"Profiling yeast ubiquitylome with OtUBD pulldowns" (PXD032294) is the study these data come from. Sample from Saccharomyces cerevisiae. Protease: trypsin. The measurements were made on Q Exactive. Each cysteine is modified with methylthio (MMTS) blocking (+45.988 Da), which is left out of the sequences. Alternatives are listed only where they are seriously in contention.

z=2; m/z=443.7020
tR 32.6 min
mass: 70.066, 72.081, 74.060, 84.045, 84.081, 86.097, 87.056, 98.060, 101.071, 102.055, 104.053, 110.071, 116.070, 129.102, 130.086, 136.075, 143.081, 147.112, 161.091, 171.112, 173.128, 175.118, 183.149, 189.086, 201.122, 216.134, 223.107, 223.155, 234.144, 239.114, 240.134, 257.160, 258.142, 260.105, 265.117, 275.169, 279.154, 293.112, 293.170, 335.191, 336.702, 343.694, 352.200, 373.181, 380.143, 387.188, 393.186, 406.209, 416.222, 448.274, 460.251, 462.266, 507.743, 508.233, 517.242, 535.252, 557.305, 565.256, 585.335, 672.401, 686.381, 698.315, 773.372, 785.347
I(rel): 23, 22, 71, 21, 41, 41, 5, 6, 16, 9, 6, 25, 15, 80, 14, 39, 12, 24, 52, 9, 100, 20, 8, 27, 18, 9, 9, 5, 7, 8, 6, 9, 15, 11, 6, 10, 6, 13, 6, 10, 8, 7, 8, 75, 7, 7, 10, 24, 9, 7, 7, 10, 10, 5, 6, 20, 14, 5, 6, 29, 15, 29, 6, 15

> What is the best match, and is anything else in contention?
* TSYEMQK - 99%

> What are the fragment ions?
74.06 = a1, 84.05 = Imm-E-H2O, 84.08 = Imm-K-NH3, 101.07 = Imm-Q, 102.06 = Imm-E, 104.05 = Imm-M, 129.10 = y1-H2O, 130.09 = y1-NH3, 136.08 = Imm-Y, 147.11 = y1, 161.09 = a2, 189.09 = b2, 257.16 = y2-H2O, 258.14 = y2-NH3, 275.17 = y2, 380.14 = int(SYE), 406.21 = y3, 517.24 = y4-H2O, 535.25 = y4, 698.32 = y5, 785.35 = y6

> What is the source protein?
Phosphoribosylformylglycinamidine synthase (ADE6, P38972), residues 1039 to 1045.

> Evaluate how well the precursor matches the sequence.
By calculation the m/z is 443.7024, which means an error of -0.9 ppm.

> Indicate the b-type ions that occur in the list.
b2.